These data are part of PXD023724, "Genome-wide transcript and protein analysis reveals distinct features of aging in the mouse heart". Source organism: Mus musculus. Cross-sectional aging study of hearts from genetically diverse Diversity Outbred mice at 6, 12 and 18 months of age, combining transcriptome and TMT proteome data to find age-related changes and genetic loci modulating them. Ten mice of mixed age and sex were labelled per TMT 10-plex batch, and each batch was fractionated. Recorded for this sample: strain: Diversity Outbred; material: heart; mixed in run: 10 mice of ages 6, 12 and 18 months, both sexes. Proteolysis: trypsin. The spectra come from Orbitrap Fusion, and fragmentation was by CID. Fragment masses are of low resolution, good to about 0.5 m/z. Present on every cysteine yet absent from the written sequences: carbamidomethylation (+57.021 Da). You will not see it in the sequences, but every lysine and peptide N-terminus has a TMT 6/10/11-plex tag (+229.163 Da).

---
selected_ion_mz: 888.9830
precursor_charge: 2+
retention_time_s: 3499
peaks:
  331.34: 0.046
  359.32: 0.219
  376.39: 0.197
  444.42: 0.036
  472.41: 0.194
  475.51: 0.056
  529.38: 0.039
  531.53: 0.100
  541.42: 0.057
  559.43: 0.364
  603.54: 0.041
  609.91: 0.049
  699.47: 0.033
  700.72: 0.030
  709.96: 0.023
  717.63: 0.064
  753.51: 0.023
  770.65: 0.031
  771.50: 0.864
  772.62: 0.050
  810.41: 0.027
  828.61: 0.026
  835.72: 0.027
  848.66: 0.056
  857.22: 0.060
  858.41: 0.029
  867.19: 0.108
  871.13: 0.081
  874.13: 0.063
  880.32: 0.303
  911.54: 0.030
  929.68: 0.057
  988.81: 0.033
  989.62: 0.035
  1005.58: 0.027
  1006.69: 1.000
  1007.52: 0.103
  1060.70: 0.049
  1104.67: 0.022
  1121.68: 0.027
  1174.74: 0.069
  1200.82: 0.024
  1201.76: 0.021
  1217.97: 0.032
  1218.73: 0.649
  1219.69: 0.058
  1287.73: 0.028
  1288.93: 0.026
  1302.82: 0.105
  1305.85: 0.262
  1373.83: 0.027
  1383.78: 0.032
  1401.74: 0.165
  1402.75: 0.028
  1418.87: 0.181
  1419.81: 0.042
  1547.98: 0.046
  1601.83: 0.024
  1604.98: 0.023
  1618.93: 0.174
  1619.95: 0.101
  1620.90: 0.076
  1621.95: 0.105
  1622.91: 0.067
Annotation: 376.39 -> y1 +K, 603.54 -> y3 +QV, 717.63 -> y4 +N, 848.66 -> y5 +M, 1006.69 -> y7 +GT, 1121.68 -> y8 +D, 1218.73 -> y9 +P, 609.91 -> y9++, 1305.85 -> y10 +S, 1418.87 -> y11 +L, 709.96 -> y11++, 359.32 -> b1 +E, 472.41 -> b2 +L, 559.43 -> b3 +S, 771.50 -> b5 +PD, 828.61 -> b6 +G, 929.68 -> b7 +T, 1060.70 -> b8 +M, 1174.74 -> b9 +N, 1302.82 -> b10 +Q, 1401.74 -> b11 +V, 699.47 -> y4-H2O, 989.62 -> y7-NH3, 1104.67 -> y8-NH3, 1200.82 -> y9-H2O, 1287.73 -> y10-H2O, 541.42 -> b3-H2O, 753.51 -> b5-H2O, 911.54 -> b7-H2O, 1383.78 -> b11-H2O, 331.34 -> a1, 444.42 -> a2, 531.53 -> a3, 1373.83 -> a11, 880.32 -> p-H2O++, 772.62 -> b5 iso1, 1007.52 -> y7 iso1, 1219.69 -> y9 iso1, 1288.93 -> y10-H2O iso1, 1402.75 -> b11 iso1, 1419.81 -> y11 iso1
Possible sequences: {"ELSPDGTMNQVK": "almost certain"}
Mods: only the fixed ones | Elemental formula: C70[13C]8H131N17[15N]2O25S | Calculated monoisotopic mass: 1775.9493 Da | Precursor error: +1.2 ppm | From protein: Apolipoprotein D (Apod, P51910) | Protein positions: 80-91 | Organism: Mus musculus | Neutral mass: 1775.951 Da | Residues the ladder does not order: none